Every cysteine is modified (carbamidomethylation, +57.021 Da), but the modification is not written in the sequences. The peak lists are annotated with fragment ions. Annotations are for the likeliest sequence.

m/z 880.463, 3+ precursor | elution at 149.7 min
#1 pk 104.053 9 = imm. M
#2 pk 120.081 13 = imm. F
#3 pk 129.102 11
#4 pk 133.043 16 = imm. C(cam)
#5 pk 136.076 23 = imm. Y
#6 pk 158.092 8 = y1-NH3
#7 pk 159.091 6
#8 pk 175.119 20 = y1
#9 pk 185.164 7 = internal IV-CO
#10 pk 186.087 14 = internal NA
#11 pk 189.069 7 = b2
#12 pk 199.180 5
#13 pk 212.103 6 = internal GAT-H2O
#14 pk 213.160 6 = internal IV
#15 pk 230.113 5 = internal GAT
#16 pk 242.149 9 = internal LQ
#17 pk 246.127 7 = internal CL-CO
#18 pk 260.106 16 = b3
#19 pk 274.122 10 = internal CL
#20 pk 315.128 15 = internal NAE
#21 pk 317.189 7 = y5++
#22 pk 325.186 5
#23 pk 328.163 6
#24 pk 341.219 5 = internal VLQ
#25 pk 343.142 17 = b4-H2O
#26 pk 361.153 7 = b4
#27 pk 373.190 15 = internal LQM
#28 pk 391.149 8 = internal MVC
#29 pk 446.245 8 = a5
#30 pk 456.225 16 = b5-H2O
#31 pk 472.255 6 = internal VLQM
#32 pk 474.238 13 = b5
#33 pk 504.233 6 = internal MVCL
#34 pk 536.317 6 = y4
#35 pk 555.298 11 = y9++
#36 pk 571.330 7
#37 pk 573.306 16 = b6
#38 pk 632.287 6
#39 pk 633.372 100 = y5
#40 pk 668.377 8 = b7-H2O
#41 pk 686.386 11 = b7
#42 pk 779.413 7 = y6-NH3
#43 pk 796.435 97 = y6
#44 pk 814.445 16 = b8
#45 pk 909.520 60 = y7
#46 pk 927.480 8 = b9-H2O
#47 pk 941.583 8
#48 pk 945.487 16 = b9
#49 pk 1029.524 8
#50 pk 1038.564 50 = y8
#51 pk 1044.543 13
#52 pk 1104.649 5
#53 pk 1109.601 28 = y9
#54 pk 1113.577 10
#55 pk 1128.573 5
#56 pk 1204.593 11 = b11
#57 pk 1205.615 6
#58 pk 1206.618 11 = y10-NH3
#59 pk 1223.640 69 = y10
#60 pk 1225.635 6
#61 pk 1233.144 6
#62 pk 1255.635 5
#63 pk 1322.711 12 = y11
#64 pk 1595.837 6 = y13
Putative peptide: MGATIVLQMVCLVNAELYPTFIR (prob. 99%)
Bond coverage: 19 of 22 | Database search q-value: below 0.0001 | From protein: Solute carrier family 22 member 1 (Slc22a1, O08966) | Residues whose order the peaks leave open: M1-G2, T20-I22

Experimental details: The biological material was derived from Mus musculus. Sample details: genotype: wild type; material: kidney; extract: integral membrane fraction (carbonate-extracted); time: adult. The digestion used trypsin.